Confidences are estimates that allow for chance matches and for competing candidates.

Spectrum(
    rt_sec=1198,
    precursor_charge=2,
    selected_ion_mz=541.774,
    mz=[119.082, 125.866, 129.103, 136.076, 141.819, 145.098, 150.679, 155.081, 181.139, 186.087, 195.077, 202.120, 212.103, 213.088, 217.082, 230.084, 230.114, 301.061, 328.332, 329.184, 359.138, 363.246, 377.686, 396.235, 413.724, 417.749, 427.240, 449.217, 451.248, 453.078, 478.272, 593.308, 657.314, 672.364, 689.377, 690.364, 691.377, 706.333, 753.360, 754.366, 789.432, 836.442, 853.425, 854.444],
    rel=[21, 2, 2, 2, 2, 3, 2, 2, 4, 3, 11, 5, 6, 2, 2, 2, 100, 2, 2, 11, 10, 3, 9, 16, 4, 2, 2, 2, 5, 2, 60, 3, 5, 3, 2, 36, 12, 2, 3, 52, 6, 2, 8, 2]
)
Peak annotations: 155.081 is internal-PG, 202.120 is a2, 212.103 is b2-H2O, 213.088 is b2-NH3, 230.114 is b2, 329.184 is b3, 359.138 is internal-PGGM[Oxidation], 377.686 is y8++, 396.235 is y4, 657.314 is y7, 690.364 is y8-CH4SO, 754.366 is y8, 789.432 is y9-CH4SO, 853.425 is y9
First choice: TQVPGGM[Oxidation]PGSK[Label:13C(6)15N(2)]
Confidence: 60%

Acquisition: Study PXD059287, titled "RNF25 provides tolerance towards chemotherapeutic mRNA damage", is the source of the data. Sample from Homo sapiens. Experimental condition: strain: HAP1; material: cells; dose: 5 µM; time: 4 hours; extract: diGly (ubiquitin remnant) peptide enrichment. enzyme=trypsin. Fragmentation: HCD; instrument: Q Exactive Plus.